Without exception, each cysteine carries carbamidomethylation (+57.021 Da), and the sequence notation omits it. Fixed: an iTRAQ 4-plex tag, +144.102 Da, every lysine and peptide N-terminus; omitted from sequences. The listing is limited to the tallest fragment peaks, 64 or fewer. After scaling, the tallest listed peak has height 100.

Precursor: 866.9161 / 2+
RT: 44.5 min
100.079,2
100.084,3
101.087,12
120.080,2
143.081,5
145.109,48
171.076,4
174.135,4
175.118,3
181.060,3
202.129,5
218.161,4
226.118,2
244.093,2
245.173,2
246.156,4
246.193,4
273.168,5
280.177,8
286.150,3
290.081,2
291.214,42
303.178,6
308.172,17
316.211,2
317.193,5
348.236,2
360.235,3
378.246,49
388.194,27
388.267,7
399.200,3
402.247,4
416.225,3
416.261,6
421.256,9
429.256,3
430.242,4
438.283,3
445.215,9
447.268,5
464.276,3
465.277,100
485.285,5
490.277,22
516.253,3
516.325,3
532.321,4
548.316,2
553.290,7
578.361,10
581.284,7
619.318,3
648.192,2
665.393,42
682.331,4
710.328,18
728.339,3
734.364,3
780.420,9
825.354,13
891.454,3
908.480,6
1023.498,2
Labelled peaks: 145.109 intact tag, 244.093 internal-N[Deamidated]Q, 280.177 a1, 290.081 internal-CE, 291.214 y1, 308.172 b1, 360.235 y2-H2O, 378.246 y2, 421.256 b2, 447.268 y3-H2O, 465.277 y3, 553.290 a3, 578.361 y4, 581.284 b3, 665.393 y5, 682.331 a4, 710.328 b4, 780.420 y6, 825.354 b5, 891.454 y7-NH3, 908.480 y7, 1023.498 y8
Proposed peptide: YICEN[Deamidated]QDSISSK
ID confidence: 0.99
Modified residues: deamidation on N5 | Molecular formula: C67[13C]6H117N17[15N]2O27S | Precursor error: -3.0 ppm | Share of listed intensity explained: 67% | Bonds covered: 11 of 11 | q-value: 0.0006 | Source protein: Albumin (ALB, P02768) | Residues: 287-298 | Protein's organism: Homo sapiens | Observed mass: 1731.818 Da

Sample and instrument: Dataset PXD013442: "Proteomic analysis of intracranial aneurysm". Taxon: Homo sapiens. The sample: material: brain vessel tissue; groups in itraq mix: control and three intracranial aneurysm subgroups (pooled). The enzyme used for digestion was trypsin. Acquisition: HCD on LTQ Orbitrap.